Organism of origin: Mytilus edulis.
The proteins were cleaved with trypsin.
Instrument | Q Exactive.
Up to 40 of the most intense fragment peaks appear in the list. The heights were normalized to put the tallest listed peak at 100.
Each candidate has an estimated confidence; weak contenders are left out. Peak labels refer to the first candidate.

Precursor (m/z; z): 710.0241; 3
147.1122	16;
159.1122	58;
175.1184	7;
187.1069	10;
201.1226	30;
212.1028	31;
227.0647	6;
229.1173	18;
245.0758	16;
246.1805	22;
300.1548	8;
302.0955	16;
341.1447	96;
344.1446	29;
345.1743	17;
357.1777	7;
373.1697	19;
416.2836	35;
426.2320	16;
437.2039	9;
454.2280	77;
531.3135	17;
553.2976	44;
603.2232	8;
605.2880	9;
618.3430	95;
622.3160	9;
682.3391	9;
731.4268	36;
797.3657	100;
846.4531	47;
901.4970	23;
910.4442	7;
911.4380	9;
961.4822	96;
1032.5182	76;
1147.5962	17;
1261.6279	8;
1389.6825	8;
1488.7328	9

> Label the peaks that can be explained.
ion	m/z
y1	147.1122
y2	246.1805
y4	416.2836
y5	531.3135
y6	618.3430
y7	731.4268
y8	846.4531
y9	961.4822
y10	1032.5182
y14	1488.7328
b2	187.1069
b6-H2O	622.3160
a2	159.1122
internal IS	201.1226
internal PN	212.1028
internal ED-H2O	227.0647
internal VE	229.1173
internal ED	245.0758
internal DIA	300.1548
internal ADD	302.0955
internal PNE	341.1447
internal VED	344.1446
internal NEI	357.1777
internal ISDG	373.1697
internal PNEI	454.2280
internal PNEIV	553.2976
internal PNEIVE	682.3391

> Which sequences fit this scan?
SVPNEIVEDIADDISDGIVK
Chance of being right: 99%

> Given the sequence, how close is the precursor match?
Referenced to the computed m/z of 710.0267, the error is -3.7 ppm.